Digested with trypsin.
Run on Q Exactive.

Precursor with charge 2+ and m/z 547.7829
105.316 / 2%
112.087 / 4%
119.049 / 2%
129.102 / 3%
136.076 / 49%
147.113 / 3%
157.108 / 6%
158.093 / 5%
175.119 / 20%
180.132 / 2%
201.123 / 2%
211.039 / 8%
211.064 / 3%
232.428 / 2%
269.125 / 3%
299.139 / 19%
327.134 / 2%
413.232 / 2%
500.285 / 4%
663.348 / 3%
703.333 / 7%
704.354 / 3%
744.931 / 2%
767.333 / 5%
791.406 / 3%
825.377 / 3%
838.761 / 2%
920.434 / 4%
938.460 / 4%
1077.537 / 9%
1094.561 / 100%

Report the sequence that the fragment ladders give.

A precursor at m/z 547.7829 with charge 2+ means a neutral mass of 1093.551 Da.

Stepping through the y ions from the C-terminus, beginning from water plus a proton (19.018):
y1 175.119: +156.101 = R
y 825.377: +650.258 = an unassigned stretch
y 938.460: +113.083 = L/I
Whole peptide (MH+) minus the last y ion: 156.10 = R

Take a proton (1.007) as the start and read the b series from the N-terminus:
b 500.285: +499.278 = an unassigned stretch
b 663.348: +163.063 = Y
b 791.406: +128.058 = Q
Gap between the last b ion and the whole peptide (MH+, less water): 285.14 = tentatively E + R, or V + W, order unknown

Joining the ladders at b 500.285 and y 825.377: 230.10 = tentatively E + T, or M + V, order unknown
Joining the ladders at b 791.406 and y 175.119: 129.04 = E

Result: RL(230.10 Da)YQER, incomplete where a mass is shown. Any L could be I.

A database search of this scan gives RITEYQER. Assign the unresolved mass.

- TE: calculated 230.090, observed 230.10
The peptide's calculated mass is 1093.552 Da.

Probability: 0.99
Fragment matches: 112.09 imm(R-NH3), 136.08 imm(Y), 157.11 y1-H2O, 158.09 y1-NH3, 175.12 y1, 500.29 b4, 663.35 b5, 791.41 b6, 825.38 y6, 938.46 y7, 1094.56 precursor